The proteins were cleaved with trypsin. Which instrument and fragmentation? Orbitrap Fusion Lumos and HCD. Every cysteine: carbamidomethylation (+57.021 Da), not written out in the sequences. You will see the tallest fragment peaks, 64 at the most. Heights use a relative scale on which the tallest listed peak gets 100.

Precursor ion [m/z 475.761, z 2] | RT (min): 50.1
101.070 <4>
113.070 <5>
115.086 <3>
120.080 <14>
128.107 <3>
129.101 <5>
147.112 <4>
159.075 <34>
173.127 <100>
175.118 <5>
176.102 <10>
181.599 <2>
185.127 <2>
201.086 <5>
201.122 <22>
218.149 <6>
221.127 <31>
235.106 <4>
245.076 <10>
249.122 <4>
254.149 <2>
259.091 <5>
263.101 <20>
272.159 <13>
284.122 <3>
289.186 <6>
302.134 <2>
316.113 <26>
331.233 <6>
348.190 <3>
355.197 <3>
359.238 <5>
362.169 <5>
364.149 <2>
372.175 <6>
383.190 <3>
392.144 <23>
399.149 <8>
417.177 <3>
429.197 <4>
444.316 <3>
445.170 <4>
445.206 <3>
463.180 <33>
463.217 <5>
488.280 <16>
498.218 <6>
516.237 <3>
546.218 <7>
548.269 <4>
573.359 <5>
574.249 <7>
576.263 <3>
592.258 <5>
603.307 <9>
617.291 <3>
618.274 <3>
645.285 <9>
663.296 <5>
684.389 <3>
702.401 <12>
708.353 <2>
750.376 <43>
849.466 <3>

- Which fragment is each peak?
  {"147.11": "y1", "218.15": "y2", "331.23": "y3", "444.32": "y4", "573.36": "y5", "702.40": "y6", "849.47": "y7", "249.12": "b2", "129.10": "y1-H2O", "201.12": "y2-NH3", "684.39": "y6-H2O", "221.13": "a2", "120.08": "F immonium"}

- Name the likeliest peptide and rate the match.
  TFEELLAK (secure)